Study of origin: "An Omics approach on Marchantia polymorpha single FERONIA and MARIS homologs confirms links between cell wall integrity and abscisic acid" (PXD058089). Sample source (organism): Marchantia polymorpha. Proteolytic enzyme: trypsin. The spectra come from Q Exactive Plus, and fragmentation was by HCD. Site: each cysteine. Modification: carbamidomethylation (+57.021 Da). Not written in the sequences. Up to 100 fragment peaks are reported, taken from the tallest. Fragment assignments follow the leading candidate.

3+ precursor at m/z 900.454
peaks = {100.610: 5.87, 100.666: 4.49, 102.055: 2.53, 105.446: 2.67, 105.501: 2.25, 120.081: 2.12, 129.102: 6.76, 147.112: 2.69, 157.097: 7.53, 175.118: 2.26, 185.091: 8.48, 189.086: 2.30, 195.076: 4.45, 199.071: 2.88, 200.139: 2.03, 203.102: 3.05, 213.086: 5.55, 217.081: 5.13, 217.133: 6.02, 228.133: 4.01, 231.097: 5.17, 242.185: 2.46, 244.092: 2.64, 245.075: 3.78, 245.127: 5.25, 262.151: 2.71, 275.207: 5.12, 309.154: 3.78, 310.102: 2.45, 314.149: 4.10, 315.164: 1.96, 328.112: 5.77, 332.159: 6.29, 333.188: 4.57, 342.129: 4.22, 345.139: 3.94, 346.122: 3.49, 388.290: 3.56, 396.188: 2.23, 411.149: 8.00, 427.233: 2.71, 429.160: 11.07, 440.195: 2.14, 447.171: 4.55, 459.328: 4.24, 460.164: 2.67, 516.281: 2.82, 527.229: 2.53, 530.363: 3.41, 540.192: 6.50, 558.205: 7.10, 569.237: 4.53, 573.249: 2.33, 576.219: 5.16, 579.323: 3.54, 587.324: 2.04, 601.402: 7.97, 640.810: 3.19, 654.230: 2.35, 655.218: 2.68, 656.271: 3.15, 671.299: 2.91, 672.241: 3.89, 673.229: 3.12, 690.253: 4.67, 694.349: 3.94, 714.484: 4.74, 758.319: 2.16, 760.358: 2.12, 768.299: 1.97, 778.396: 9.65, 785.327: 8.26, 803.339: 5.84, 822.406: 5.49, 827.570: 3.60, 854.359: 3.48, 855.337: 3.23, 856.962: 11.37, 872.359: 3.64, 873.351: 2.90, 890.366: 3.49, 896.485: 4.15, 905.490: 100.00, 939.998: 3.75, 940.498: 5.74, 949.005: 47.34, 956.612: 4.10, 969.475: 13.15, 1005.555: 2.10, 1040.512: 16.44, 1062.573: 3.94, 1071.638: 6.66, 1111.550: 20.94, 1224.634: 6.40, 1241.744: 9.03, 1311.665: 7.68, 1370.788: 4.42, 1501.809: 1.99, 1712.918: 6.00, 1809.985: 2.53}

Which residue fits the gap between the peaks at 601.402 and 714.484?
Delta = 113.082; match: leucine or isoleucine (L/I) (residue mass 113.084).

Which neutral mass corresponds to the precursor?
Applying (m/z − 1.00728) × 3 yields 2698.340 Da.

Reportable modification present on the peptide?
No reportable modification.

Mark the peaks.
905.490 = y17++ | 949.005 = y18++ | 856.962 = y16++ | 429.160 = b4-H2O | 1241.744 = y12 | 185.091 = int SP | 785.327 = b7-H2O | 601.402 = y6 | 157.097 = int SP-CO | 558.205 = b5-H2O | 129.102 = y1-H2O | 1071.638 = y10 | 1712.918 = y16 | 803.339 = b7 | 328.112 = b3-H2O | 940.498 = y18-NH3++ | 213.086 = b2-H2O | 231.097 = b2 | 576.219 = b5 | 217.081 = int TD | 275.207 = y2 | 714.484 = y7 | 690.253 = b6 | 447.171 = b4 | 569.237 = int PPNME | 1370.788 = y13 | 459.328 = y4 | 896.485 = y17-H2O++ | 956.612 = y9 | 228.133 = int NI | 345.139 = int TEN | 1062.573 = y20++ | 672.241 = b6-H2O | 245.075 = int DE | 309.154 = int PPN | 939.998 = y18-H2O++ | 872.359 = b8-H2O | 827.570 = y8 | 388.290 = y3 | 346.122 = b3 | 890.366 = b8 | 530.363 = y5 | 673.229 = b6-NH3 | 203.102 = a2 | 873.351 = b8-NH3 | 199.071 = int TD-H2O | 147.112 = y1 | 460.164 = int DTEN | 244.092 = int EN | 1809.985 = y17 | 102.055 = a1 | 242.185 = int LK | 189.086 = int TD-CO | 396.188 = int SPPN | 440.195 = int PPNM | 1005.555 = y19++ | 200.139 = int NI-CO | 1501.809 = y14 | 315.164 = int NIS

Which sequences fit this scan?
ETDTENISPPNMEGLDELIAAALKK (very high)

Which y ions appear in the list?
y1, y2, y3, y4, y5, y6, y7, y8, y9, y10, y12, y13, y14, y16, y17, y18, y19 and y20.